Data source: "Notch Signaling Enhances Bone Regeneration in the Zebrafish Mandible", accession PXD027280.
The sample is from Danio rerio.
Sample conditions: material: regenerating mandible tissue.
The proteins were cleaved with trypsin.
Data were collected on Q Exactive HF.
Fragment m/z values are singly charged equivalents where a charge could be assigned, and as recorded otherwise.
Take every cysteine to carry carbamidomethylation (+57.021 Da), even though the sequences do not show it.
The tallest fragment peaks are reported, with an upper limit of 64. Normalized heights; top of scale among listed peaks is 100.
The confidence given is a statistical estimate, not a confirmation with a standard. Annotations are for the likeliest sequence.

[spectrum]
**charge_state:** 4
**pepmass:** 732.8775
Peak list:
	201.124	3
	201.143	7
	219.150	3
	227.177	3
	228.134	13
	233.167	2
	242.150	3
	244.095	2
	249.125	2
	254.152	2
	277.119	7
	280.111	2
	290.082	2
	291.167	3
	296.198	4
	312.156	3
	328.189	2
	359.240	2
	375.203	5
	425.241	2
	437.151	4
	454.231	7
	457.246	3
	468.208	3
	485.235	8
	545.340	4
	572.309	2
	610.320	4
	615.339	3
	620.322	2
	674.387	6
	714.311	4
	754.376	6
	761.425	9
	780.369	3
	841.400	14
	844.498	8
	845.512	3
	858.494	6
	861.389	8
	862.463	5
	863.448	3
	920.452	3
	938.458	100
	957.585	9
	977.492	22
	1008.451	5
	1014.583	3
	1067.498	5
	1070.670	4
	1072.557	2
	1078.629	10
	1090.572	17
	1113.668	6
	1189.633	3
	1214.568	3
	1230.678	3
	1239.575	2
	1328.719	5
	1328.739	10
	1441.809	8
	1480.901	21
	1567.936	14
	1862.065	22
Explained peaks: 291.17 [y(3)], 454.23 [y(4)], 610.32 [y(6)], 754.38 [y(8)], 841.40 [y(9)], 938.46 [y(10)], 1067.50 [y(11)], 1214.57 [y(12)], 485.24 [b(5)], 615.34 [b(13)++], 1328.74 [b(14)], 1441.81 [b(15)], 920.45 [y(10)-H2O], 468.21 [b(5)-NH3], 242.15 [int VAA], 437.15 [int CFE]
Best match: ADQGLPVLGHVAAVLLCFEPSGSGVYGSK (0.90)
PTMs: only the fixed ones; Calculated monoisotopic mass: 2927.4851 Da; Intensity explained: 40%; Bond coverage: 12 of 28